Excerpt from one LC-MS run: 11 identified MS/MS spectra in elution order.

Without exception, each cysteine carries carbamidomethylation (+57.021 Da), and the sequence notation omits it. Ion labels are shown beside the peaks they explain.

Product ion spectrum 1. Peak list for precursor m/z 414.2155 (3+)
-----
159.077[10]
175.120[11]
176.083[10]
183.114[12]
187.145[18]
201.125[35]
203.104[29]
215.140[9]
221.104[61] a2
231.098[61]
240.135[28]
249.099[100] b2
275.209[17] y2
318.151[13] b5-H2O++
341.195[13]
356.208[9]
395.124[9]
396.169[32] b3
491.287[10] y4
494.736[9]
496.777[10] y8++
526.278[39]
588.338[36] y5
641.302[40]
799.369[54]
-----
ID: (pyro)-QHFEKPSEKK
How sure: 99%
Mods: cyclisation to pyroglutamate on the N-terminus
Molecular formula: C56H85N15O17
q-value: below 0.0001
Protein match: Small ribosomal subunit protein bS21 (rpsU, Q5LX29)
Measured neutral mass: 1239.625 Da
Likely interfering peptide: ITEVSADGGAHGK, charge 3, m/z 414.54; its peaks: 215.140 (b2), 341.195 (y3), 526.278 (y6), 641.302 (y7), 799.369 (y9)

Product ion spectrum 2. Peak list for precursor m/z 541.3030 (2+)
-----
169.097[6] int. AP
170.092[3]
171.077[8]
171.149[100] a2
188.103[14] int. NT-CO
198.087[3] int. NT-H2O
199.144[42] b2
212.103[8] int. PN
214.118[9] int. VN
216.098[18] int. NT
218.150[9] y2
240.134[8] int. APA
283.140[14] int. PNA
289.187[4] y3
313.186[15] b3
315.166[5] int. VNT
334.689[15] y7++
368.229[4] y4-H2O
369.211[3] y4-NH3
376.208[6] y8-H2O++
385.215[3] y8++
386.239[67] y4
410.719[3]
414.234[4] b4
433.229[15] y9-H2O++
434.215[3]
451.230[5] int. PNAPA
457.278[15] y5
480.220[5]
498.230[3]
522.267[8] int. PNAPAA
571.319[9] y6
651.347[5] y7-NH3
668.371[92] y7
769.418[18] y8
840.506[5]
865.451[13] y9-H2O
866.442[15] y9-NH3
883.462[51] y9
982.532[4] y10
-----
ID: VVNTPNAPAAK
How sure: 99%
Mods: none
Molecular formula: C47H80N14O15
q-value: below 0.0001
Protein match: phosphoenolpyruvate--protein phosphotransferase (SPO3034, Q5LP18)
Measured neutral mass: 1080.591 Da

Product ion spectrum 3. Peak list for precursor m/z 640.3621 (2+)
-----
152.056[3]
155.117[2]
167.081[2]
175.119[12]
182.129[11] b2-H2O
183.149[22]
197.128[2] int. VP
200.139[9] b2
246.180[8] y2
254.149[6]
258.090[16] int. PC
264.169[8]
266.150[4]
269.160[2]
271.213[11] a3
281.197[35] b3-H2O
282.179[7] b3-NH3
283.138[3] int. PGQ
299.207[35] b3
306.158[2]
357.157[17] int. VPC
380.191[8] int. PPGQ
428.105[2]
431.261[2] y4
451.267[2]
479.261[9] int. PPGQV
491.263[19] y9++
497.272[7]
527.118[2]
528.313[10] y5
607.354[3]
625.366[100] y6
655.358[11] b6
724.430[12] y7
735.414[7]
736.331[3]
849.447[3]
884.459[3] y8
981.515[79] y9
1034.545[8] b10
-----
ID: KAVPCVPPGQVK
How sure: 99%
Mods: only the fixed ones
Molecular formula: C57H98N16O15S
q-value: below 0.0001
Protein match: Excinuclease ABC subunit A (SPO2213a, V5V0K4)
Measured neutral mass: 1278.710 Da

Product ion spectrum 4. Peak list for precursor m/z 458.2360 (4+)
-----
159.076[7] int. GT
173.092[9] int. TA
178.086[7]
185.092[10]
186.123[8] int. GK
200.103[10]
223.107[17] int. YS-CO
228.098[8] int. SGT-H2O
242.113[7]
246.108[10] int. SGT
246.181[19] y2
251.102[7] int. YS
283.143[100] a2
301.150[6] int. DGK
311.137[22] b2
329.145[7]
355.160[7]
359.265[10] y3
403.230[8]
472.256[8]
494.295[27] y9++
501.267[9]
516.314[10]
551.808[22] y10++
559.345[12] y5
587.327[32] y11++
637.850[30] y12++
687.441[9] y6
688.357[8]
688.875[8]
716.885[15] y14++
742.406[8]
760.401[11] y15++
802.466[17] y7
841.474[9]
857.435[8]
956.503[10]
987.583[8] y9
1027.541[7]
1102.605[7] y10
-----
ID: FYSGTTADGKDKAELVK
How sure: 99%
Mods: none
Molecular formula: C81H128N20O28
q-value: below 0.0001
Protein match: Oligopeptide/dipeptide ABC transporter, periplasmic substrate-binding protein (SPO3774, Q5LLZ1)
Measured neutral mass: 1828.915 Da

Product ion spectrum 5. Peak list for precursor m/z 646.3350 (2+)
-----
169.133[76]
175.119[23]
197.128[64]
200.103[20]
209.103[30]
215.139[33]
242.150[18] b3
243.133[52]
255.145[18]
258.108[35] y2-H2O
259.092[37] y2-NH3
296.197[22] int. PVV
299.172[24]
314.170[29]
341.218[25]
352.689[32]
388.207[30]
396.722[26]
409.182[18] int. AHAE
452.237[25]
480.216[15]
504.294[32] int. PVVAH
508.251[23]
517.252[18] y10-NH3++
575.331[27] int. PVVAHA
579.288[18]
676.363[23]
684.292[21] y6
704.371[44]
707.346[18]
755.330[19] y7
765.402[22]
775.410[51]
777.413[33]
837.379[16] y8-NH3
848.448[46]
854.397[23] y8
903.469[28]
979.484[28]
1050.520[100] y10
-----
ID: AGLPVVAHAEAQE
How sure: 90%
Mods: none
Molecular formula: C56H90N16O19
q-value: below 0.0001
Protein match: Rhodanese domain-containing protein (SPO2892, Q5LPF6)
Measured neutral mass: 1290.655 Da
Likely interfering peptide: IEAMATSEALTR, charge 2, m/z 646.83; its peaks: 175.119 (y1), 243.133 (b2), 314.170 (b3), 676.363 (y6), 777.413 (y7), 848.448 (y8), 979.484 (y9)

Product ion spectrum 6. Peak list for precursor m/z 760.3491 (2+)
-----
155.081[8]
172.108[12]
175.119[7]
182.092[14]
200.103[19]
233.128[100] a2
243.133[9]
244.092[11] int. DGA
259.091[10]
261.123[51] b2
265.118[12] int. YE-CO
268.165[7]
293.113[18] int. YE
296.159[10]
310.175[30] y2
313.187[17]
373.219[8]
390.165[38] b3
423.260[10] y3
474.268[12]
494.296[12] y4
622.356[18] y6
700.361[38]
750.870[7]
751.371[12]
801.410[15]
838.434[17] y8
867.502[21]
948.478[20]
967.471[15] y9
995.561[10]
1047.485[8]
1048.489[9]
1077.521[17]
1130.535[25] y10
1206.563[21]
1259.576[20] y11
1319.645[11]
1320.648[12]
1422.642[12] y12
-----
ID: PYEYETDGAAIYK
How sure: 99%
Mods: none
Molecular formula: C70H98N14O24
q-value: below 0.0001
Protein match: Precorrin-8X methylmutase (cobH, Q5LPI3)
Measured neutral mass: 1518.684 Da
Likely interfering peptide: QAIEEFTPETPTR, charge 2, m/z 759.87; its peaks: 175.119 (y1), 200.103 (b2), 313.187 (b3), 373.219 (y3), 474.268 (y4), 700.361 (y6), 801.410 (y7), 948.478 (y8), 1077.521 (y9), 1206.563 (y10), 1319.645 (y11)

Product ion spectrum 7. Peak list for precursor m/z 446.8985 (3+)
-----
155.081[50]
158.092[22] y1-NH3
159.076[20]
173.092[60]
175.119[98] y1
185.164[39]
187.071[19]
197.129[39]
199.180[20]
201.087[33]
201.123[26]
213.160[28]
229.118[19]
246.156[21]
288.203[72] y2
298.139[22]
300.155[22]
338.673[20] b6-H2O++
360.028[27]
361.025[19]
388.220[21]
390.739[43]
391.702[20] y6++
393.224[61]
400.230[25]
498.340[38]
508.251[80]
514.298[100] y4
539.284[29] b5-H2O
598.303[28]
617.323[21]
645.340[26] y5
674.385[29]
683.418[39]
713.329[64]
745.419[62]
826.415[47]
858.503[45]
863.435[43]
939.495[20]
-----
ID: QLVTDHMPEIR
How sure: 95%
Mods: none
Molecular formula: C57H95N17O18S
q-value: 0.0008
Protein match: 3-ketosteroid dehydrogenase, putative (SPO1469, Q5LTE5)
Measured neutral mass: 1337.674 Da

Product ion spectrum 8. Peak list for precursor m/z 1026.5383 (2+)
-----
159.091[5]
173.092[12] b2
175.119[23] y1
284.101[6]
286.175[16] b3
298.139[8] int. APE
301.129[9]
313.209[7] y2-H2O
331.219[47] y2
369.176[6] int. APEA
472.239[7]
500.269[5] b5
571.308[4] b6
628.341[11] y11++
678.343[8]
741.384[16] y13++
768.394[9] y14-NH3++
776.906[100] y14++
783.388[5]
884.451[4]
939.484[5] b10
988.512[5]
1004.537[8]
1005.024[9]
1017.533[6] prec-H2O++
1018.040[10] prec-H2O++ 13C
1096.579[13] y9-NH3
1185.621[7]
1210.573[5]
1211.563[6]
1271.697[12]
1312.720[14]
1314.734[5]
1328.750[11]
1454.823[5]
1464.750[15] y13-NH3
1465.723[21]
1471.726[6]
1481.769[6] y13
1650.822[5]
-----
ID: TALVDAPEAAPIQSELDRR
How sure: 90%
Mods: none
Molecular formula: C87H146N26O31
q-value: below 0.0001
Protein match: Hydroxyacylglutathione hydrolase (gloB, Q5LNN5)
Measured neutral mass: 2051.062 Da

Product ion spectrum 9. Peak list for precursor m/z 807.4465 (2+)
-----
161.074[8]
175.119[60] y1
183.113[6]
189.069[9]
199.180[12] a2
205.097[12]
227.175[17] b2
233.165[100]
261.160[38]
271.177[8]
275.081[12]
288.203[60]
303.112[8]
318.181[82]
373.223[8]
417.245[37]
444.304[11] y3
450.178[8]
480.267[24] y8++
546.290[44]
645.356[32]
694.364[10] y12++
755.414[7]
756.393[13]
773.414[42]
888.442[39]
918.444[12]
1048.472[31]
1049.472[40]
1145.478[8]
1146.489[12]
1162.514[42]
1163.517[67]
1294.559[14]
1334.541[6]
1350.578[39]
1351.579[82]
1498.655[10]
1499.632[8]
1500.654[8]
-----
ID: LLLAEDLSAEDLRR
How sure: 90%
Mods: none
Molecular formula: C69H120N20O24
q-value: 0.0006
Protein match: ATPase, AAA family (SPO2512, Q5LQH8)
Measured neutral mass: 1612.878 Da
Likely interfering peptide: IFGMNCDQVEEIR, charge 2, m/z 805.87; its peaks: 261.160 (b2), 288.203 (y2), 318.181 (b3), 417.245 (y3), 546.290 (y4), 645.356 (y5), 773.414 (y6), 888.442 (y7), 1048.472 (y8), 1162.514 (y9), 1350.578 (y11)

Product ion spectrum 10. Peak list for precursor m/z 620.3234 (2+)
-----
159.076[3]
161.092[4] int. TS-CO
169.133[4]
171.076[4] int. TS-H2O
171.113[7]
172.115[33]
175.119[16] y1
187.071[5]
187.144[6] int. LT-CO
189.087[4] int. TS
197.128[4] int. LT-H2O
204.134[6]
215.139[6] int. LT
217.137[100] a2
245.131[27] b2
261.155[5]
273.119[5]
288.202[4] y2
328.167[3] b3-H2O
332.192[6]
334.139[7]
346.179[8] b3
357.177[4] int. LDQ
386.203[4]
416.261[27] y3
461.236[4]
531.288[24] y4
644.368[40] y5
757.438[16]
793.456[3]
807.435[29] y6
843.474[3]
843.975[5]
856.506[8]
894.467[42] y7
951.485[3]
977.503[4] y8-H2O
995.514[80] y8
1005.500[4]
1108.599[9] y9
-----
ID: MLTSYLDQIR
How sure: 99%
Mods: none
Molecular formula: C54H90N14O17S
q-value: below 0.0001
Protein match: DNA alkylation repair enzyme (SPO2798, Q5LPQ0)
Measured neutral mass: 1238.632 Da

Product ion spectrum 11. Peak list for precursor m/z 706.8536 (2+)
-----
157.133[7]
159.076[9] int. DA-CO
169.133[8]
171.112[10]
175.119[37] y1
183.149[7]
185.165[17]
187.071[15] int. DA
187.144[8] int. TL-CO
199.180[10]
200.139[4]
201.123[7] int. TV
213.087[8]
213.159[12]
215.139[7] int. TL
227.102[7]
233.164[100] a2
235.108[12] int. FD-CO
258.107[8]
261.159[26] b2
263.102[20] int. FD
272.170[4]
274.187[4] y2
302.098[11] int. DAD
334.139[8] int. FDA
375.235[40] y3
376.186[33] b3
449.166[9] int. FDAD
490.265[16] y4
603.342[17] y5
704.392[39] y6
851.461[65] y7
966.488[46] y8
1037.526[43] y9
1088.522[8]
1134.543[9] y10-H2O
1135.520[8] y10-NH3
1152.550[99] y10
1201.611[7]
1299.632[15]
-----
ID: LFDADFTLDTVR
How sure: 99%
Mods: none
Molecular formula: C64H97N15O21
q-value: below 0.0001
Protein match: Fumarylacetoacetase-like C-terminal domain-containing protein (SPO2419, Q5LQR9)
Measured neutral mass: 1411.693 Da

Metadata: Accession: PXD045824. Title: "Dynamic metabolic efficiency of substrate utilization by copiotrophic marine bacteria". Organisms in this study: Alteromonas macleodii and Ruegeria pomeroyi DSS-3. Sample details: strain: DSS-3; material: cells; medium: acetate. For digestion, trypsin was used. Source instrument: Orbitrap Fusion.